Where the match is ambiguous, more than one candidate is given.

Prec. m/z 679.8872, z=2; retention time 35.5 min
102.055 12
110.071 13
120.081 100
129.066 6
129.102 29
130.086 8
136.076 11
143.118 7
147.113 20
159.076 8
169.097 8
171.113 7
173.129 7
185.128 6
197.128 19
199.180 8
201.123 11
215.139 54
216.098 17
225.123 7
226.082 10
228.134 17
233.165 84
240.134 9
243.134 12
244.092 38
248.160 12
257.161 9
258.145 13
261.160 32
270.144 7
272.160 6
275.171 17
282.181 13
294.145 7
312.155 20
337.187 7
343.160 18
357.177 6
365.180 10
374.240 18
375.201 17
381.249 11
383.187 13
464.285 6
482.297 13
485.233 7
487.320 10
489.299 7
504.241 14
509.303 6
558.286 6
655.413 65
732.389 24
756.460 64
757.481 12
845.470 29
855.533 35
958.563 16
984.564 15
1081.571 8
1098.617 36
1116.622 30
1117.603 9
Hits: {"EISALLNEQITK": "90%"}
Modified residues: none | Mass error: +10.7 ppm | Intensity explained: 28% | Bonds covered: 7 of 11 | Protein: Ferritin (HMP0721_1703, E6MHZ8) | Location: 4-15
Annotation: a2 215.139; y10-H2O 1098.617; y10 1116.622; y7 845.470; y1-H2O 129.102; y6 732.389; y1 147.113; b3-H2O 312.155; y8 958.563; a1 102.055; y2 248.160; b2 243.134; y1-NH3 130.086; int(LNEQ) 485.233; b2-H2O 225.123; y4 489.299; int(LNE) 357.177; int(ISA) 272.160

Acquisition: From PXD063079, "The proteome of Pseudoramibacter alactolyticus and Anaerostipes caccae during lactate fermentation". Species in the dataset: Anaerostipes caccae and Pseudoramibacter alactolyticus. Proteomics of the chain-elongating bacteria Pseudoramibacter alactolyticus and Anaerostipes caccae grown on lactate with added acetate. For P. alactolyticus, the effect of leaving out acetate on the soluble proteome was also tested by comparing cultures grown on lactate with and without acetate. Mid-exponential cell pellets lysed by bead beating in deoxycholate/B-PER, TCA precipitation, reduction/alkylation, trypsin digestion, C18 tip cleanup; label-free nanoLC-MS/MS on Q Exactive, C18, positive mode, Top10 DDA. Recorded for this sample: material: cells; time: mid-exponential phase. Proteolysis was carried out with trypsin. Which instrument and fragmentation? Q Exactive and HCD.